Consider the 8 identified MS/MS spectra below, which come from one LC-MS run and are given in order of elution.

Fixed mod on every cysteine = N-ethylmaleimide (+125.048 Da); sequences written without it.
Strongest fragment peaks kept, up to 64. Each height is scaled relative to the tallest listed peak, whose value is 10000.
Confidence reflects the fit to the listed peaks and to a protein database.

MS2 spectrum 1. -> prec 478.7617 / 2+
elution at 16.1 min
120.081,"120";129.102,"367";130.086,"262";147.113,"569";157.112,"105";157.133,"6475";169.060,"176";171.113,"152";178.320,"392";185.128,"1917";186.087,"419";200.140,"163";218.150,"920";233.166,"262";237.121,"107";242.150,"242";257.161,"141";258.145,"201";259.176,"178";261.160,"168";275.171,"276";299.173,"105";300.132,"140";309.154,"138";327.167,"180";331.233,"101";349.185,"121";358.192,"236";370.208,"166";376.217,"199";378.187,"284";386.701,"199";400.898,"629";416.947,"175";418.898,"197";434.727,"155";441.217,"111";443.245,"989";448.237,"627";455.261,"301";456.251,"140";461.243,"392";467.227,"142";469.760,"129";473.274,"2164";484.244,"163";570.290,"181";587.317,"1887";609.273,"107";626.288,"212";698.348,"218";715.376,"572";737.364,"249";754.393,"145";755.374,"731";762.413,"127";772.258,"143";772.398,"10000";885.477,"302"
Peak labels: 147.113 (y1); 275.171 (y2); 376.217 (y3); 473.274 (y4); 587.317 (y5); 715.376 (y6); 358.192 (y6(2+)); 772.398 (y7); 386.701 (y7(2+)); 885.477 (y8); 443.245 (y8(2+)); 185.128 (b2); 242.150 (b3); 370.208 (b4); 484.244 (b5); 129.102 (y1-H2O); 130.086 (y1-NH3); 257.161 (y2-H2O); 258.145 (y2-NH3); 455.261 (y4-H2O); 456.251 (y4-NH3); 570.290 (y5-NH3); 698.348 (y6-NH3); 349.185 (y6-H2O(2+)); 754.393 (y7-H2O); 755.374 (y7-NH3); 378.187 (y7-NH3(2+)); 434.727 (y8-NH3(2+)); 467.227 (b5-NH3); 157.133 (a2); 469.760 (p-H2O(2+)); 171.113 (int LG); 186.087 (int GQ); 299.173 (int LGQ); 300.132 (int GQN); 309.154 (int PTQ-H2O); 327.167 (int PTQ)
Call: ALGQNPTQK
Probability: 99%
Elemental formula: C40H69N13O14
Matched intensity: 85%
Precursor neutral mass: 955.509 Da

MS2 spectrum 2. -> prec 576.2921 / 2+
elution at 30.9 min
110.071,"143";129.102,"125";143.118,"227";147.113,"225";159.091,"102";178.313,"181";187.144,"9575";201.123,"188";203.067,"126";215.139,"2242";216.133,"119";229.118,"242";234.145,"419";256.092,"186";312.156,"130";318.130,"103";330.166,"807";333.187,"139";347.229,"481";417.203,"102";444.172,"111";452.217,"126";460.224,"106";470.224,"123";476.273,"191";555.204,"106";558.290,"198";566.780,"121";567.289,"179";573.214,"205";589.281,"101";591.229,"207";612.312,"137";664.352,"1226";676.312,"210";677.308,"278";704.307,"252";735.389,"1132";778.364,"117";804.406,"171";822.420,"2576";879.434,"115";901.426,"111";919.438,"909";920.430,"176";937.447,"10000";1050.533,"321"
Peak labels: 147.113 (y1); 234.145 (y2); 347.229 (y3); 476.273 (y4); 664.352 (y6); 735.389 (y7); 822.420 (y8); 937.447 (y9); 1050.533 (y10); 215.139 (b2); 330.166 (b3); 417.203 (b4); 676.312 (b7); 129.102 (y1-H2O); 216.133 (y2-H2O); 804.406 (y8-H2O); 919.438 (y9-H2O); 920.430 (y9-NH3); 460.224 (y9-H2O(2+)); 312.156 (b3-H2O); 470.224 (b5-H2O); 187.144 (a2); 567.289 (p-H2O(2+)); 201.123 (int LS); 203.067 (int DS); 229.118 (int LD); 318.130 (int STE)
Call: TLDSASTELSK
Probability: 99%
Elemental formula: C47H82N12O21
Matched intensity: 91%
Precursor neutral mass: 1150.570 Da

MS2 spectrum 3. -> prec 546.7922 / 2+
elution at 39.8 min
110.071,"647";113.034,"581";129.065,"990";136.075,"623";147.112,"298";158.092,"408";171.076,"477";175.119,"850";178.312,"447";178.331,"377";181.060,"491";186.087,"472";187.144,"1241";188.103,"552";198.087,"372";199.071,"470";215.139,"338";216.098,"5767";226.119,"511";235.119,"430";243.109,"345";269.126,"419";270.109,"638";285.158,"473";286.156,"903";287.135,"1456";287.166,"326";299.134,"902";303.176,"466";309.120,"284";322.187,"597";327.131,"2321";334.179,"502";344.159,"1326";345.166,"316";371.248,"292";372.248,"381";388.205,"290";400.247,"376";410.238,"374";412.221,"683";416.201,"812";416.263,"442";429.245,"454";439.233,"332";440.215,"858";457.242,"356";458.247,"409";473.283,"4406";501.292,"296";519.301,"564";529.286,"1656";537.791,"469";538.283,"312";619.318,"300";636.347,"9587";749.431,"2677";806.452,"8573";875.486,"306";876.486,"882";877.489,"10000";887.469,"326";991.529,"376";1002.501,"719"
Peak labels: 175.119 (y1); 303.176 (y2); 416.263 (y3); 473.283 (y4); 636.347 (y5); 749.431 (y6); 806.452 (y7); 877.489 (y8); 991.529 (y9); 216.098 (b2); 287.135 (b3); 344.159 (b4); 457.242 (b5); 158.092 (y1-NH3); 619.318 (y5-NH3); 198.087 (b2-H2O); 199.071 (b2-NH3); 269.126 (b3-H2O); 270.109 (b3-NH3); 327.131 (b4-NH3); 439.233 (b5-H2O); 440.215 (b5-NH3); 188.103 (a2); 429.245 (a5); 537.791 (p-H2O(2+)); 538.283 (p-NH3(2+)); 129.065 (int AG); 186.087 (int NA); 243.109 (int NAG); 334.179 (int GLY); 136.075 (immonium Y)
Call: TNAGLYGLQR
Probability: 99%
Elemental formula: C47H77N15O15
Matched intensity: 76%
Precursor neutral mass: 1091.570 Da

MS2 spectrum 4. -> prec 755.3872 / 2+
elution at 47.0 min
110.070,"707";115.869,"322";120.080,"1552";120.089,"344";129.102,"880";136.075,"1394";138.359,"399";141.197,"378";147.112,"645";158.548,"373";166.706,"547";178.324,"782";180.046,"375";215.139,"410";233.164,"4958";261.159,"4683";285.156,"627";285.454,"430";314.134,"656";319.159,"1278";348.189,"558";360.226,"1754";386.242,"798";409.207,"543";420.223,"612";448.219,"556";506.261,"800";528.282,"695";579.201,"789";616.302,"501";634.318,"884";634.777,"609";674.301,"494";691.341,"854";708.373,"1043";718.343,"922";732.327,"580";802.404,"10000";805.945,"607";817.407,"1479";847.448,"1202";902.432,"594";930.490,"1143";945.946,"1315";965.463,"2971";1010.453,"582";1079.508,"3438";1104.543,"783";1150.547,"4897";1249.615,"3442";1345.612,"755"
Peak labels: 147.112 (y1); 348.189 (y3); 506.261 (y5); 634.318 (y7); 802.404 (y9); 965.463 (y10); 1079.508 (y11); 1150.547 (y12); 261.159 (b2); 360.226 (b3); 708.373 (b6); 1249.615 (b13); 129.102 (y1-H2O); 616.302 (y7-H2O); 528.282 (b5-NH3); 691.341 (b6-NH3); 233.164 (a2); 285.156 (int VAN); 448.219 (int VANY); 120.080 (immonium F); 136.075 (immonium Y)
Call: FIVANYPAGASASNK
Probability: 99%
Elemental formula: C68H104N18O21
Matched intensity: 69%
Precursor neutral mass: 1508.760 Da

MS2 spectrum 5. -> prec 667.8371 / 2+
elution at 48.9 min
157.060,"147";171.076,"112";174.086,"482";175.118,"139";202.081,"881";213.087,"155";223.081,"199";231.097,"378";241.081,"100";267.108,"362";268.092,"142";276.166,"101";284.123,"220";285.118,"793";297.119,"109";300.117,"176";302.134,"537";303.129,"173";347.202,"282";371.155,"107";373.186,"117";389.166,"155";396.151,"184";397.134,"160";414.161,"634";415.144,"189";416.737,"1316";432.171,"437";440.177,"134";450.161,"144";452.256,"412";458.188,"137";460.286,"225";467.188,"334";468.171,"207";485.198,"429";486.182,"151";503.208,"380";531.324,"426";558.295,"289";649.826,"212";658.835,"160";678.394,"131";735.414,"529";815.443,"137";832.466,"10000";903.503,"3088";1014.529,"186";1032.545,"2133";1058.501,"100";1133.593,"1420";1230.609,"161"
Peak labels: 175.118 (y1); 276.166 (y2); 347.202 (y3); 460.286 (y4); 531.324 (y5); 678.394 (y6); 735.414 (y7); 832.466 (y8); 416.737 (y8(2+)); 903.503 (y9); 452.256 (y9(2+)); 1032.545 (y10); 1133.593 (y11); 202.081 (b2); 303.129 (b3); 432.171 (b4); 503.208 (b5); 815.443 (y8-NH3); 1014.529 (y10-H2O); 558.295 (y11-H2O(2+)); 285.118 (b3-H2O); 414.161 (b4-H2O); 415.144 (b4-NH3); 485.198 (b5-H2O); 486.182 (b5-NH3); 174.086 (a2); 658.835 (p-H2O(2+)); 213.087 (int TE-H2O); 231.097 (int TE); 284.123 (int TEA-H2O); 302.134 (int TEA); 373.186 (int APGF); 389.166 (int STEA)
Call: NSTEAPGFALATR
Probability: 99%
Elemental formula: C57H91N17O20
Matched intensity: 89%
Precursor neutral mass: 1333.660 Da

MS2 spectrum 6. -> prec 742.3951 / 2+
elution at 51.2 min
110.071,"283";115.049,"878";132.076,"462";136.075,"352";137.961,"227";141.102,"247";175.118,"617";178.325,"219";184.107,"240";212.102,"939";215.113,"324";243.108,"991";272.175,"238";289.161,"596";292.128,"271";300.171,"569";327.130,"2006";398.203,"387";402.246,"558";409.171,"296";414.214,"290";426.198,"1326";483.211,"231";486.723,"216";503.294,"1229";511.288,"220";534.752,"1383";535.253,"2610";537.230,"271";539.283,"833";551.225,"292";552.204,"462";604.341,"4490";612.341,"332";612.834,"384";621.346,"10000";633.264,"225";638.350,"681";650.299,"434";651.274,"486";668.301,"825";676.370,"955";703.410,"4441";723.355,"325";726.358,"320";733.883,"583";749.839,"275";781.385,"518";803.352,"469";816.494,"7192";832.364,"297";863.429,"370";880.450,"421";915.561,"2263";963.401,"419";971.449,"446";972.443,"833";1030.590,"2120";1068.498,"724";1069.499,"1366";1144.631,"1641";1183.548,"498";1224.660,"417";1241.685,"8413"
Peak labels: 175.118 (y1); 289.161 (y2); 402.246 (y3); 503.294 (y4); 604.341 (y5); 703.410 (y6); 816.494 (y7); 915.561 (y8); 1030.590 (y9); 1144.631 (y10); 1241.685 (y11); 621.346 (y11(2+)); 115.049 (b2); 243.108 (b3); 668.301 (b7); 781.385 (b8); 880.450 (b9); 1224.660 (y11-NH3); 612.341 (y11-H2O(2+)); 612.834 (y11-NH3(2+)); 676.370 (y12-H2O(2+)); 551.225 (b6-H2O); 552.204 (b6-NH3); 651.274 (b7-NH3); 863.429 (b9-NH3); 215.113 (a3); 733.883 (p-NH3(2+)); 184.107 (int PN-CO); 212.102 (int PN); 327.130 (int PND); 426.198 (int PNDV); 539.283 (int PNDVL); 638.350 (int PNDVLV)
Call: GGQPNDVLVTTINR
Probability: 99%
Elemental formula: C62H106N20O22
Matched intensity: 79%
Precursor neutral mass: 1482.776 Da

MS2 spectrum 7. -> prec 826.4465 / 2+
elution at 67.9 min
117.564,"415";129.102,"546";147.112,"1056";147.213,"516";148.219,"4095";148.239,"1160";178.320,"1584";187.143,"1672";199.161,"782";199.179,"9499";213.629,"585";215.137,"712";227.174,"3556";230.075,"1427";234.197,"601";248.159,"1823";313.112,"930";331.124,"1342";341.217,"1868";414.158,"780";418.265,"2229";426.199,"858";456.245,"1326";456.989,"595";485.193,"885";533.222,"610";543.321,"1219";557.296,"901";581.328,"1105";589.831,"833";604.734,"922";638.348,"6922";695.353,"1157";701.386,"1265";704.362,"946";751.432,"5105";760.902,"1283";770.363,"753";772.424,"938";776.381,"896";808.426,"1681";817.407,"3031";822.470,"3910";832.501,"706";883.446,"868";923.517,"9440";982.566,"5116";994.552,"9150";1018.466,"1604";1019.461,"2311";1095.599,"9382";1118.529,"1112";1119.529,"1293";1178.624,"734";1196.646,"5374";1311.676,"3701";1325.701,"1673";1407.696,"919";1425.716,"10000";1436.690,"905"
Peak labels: 147.112 (y1); 248.159 (y2); 418.265 (y4); 581.328 (y5); 638.348 (y6); 751.432 (y7); 822.470 (y8); 923.517 (y9); 994.552 (y10); 1095.599 (y11); 1196.646 (y12); 1311.676 (y13); 1425.716 (y14); 227.174 (b2); 341.217 (b3); 456.245 (b4); 557.296 (b5); 129.102 (y1-H2O); 1407.696 (y14-H2O); 704.362 (y14-H2O(2+)); 760.902 (y15-H2O(2+)); 883.446 (b9-H2O); 199.179 (a2); 230.075 (int ND); 313.112 (int NDT-H2O); 331.124 (int NDT)
Call: LINDTTATALGYGITK
Probability: 99%
Elemental formula: C73H122N18O25
Matched intensity: 68%
Precursor neutral mass: 1650.878 Da
Looks chimeric with: TILGATNPLASAPGTIR, charge 2, m/z 826.97; its peaks: 215.137 (b2); 543.321 (y5); 701.386 (y7); 772.424 (y8); 982.566 (y10)

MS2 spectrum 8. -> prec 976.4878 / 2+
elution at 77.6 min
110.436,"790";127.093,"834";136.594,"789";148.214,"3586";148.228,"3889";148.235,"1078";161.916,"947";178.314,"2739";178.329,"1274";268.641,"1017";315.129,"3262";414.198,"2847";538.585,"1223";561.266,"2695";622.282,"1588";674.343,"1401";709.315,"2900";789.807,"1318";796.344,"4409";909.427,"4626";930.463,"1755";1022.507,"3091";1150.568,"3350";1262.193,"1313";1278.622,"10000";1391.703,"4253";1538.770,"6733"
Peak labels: 622.282 (y6); 709.315 (y7); 796.344 (y8); 909.427 (y9); 1022.507 (y10); 1150.568 (y11); 1278.622 (y12); 1391.703 (y13); 1538.770 (y14); 315.129 (b3); 414.198 (b4); 561.266 (b5); 674.343 (b6); 930.463 (b8)
Call: ADQVFIQQILSSGTSSDR
Probability: 99%
Elemental formula: C82H134N24O31
Matched intensity: 72%
Precursor neutral mass: 1950.961 Da

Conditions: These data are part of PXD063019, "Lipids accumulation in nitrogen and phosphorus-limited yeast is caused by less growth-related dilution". Species in the dataset: Yarrowia lipolytica and Rhodotorula toruloides. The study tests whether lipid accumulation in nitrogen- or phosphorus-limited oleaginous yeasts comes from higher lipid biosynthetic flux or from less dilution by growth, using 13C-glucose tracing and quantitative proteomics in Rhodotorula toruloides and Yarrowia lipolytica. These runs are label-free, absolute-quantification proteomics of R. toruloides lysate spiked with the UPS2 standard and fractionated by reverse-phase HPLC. Conditions of this sample: strain: IFO0880; material: cells; method: label-free data-dependent acquisition, Orbitrap Fusion Lumos. Digestion protease: trypsin. Fragmentation: HCD.